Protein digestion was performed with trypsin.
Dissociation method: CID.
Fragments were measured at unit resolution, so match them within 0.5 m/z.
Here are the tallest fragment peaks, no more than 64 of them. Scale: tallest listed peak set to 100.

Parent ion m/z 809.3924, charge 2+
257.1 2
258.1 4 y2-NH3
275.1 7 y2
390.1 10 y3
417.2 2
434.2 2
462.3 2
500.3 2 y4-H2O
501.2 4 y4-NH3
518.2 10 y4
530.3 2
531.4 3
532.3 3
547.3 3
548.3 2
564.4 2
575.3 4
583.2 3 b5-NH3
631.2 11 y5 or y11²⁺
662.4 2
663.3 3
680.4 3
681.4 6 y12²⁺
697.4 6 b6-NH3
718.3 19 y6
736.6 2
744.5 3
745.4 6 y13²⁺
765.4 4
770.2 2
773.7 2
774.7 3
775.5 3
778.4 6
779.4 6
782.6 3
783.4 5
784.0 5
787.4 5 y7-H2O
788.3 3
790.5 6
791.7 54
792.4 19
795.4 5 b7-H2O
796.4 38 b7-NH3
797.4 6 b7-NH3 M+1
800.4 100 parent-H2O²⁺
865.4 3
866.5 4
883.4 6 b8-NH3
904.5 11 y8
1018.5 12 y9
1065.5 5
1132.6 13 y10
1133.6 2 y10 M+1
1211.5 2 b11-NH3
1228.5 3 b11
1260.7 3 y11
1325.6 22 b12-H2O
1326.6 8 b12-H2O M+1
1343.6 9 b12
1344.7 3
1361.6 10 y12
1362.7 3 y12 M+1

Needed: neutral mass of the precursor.
1616.770 Da, i.e. (m/z − 1.00728) × 2.

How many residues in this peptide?
Length: 14 residues.

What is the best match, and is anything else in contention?
QQTQNNVSSLQDQK
Certainty: firm, 99%

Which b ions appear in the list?
b11 and b12.